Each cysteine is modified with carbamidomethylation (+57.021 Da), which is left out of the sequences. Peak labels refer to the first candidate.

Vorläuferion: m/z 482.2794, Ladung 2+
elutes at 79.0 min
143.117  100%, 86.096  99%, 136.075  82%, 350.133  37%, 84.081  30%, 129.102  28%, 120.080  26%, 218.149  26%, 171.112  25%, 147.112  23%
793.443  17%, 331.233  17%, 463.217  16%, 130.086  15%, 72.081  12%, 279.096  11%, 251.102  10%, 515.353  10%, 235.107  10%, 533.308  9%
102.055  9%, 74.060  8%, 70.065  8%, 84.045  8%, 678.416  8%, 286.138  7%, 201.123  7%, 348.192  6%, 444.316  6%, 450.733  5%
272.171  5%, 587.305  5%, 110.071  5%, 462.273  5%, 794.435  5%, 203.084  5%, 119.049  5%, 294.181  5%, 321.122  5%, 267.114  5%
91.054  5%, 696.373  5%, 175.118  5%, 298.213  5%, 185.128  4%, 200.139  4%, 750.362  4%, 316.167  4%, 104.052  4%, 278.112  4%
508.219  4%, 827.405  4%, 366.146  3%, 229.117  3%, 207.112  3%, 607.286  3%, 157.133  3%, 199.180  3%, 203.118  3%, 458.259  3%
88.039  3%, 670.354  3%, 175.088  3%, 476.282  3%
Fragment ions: 84.081 -> imm K-NH3 | 86.096 -> imm L/I | 88.039 -> imm D | 129.102 -> y1-H2O | 130.086 -> y1-NH3 | 136.075 -> imm Y | 143.117 -> a2 | 147.112 -> y1 | 157.133 -> internal AL-CO | 171.112 -> b2 | 185.128 -> internal AL | 200.139 -> y2-H2O | 201.123 -> y2-NH3 | 207.112 -> internal YA-CO | 218.149 -> y2 | 229.117 -> internal LD | 235.107 -> internal YA | 251.102 -> internal DY-CO | 279.096 -> internal DY | 286.138 -> b3 | 298.213 -> internal ALI | 331.233 -> y3 | 348.192 -> internal YAL | 350.133 -> internal DYA | 444.316 -> y4 | 463.217 -> internal LDYA | 515.353 -> y5 | 678.416 -> y6 | 793.443 -> y7
Best candidate: GLDYALIAK (99%)
Calculated monoisotopic mass: 962.5437 Da
Cleavages seen: 7 of 8
Species: Mytilus edulis
Neutral mass: 962.544 Da
Residues whose order the peaks leave open: G1-L2

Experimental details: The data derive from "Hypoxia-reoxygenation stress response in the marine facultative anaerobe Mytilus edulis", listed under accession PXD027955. Taxon: Mytilus edulis. Conditions of this sample: material: digestive gland mitochondria; extract: phosphoprotein enrichment; treatment: normoxic control. The peptides come from proteins digested with trypsin. MS instrument: Q Exactive.